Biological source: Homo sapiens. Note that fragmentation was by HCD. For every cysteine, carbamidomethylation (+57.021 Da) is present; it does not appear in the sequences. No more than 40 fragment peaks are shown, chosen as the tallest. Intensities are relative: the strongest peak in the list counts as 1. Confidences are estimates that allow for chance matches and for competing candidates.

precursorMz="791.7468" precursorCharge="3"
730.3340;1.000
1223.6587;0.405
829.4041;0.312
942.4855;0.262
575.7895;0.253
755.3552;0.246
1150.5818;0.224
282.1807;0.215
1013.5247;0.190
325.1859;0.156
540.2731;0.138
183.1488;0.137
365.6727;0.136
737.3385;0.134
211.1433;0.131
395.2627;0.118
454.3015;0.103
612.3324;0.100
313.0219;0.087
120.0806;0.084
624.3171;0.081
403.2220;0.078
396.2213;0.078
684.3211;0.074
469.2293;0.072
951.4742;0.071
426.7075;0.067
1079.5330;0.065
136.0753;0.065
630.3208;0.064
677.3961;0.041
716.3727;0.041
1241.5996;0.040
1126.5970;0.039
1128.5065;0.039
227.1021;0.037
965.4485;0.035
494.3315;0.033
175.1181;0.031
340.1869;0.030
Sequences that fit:
* PELEAGSAPVQAPLALVPEEAER - 0.99
Modified residues: none
Molecular formula: C104H169N27O36
Mass error: -1.6 ppm
Cleavages seen: 14 of 22
Source protein: Period circadian protein homolog 1 (PER1, O15534)
Protein's organism: Homo sapiens
Measured neutral mass: 2372.219 Da
Residues the ladder does not order: P1-E2, A5-S7, P9-V10, P18-E22
Annotated peaks:
y1: 175.1181
PL-CO internal: 183.1488
PL internal: 211.1433
b2: 227.1021
APL internal: 282.1807
PVQ internal: 325.1859
b3: 340.1869
y6 2+: 365.6727
PLAL internal: 395.2627
APVQ internal: 396.2213
b4: 469.2293
PLALV internal: 494.3315
y11 2+: 612.3324
b7: 684.3211
y6: 730.3340
b8-H2O: 737.3385
b8: 755.3552
y7: 829.4041
y8: 942.4855
b10: 951.4742
y9: 1013.5247
b11: 1079.5330
y10: 1126.5970
b12: 1150.5818
y11: 1223.6587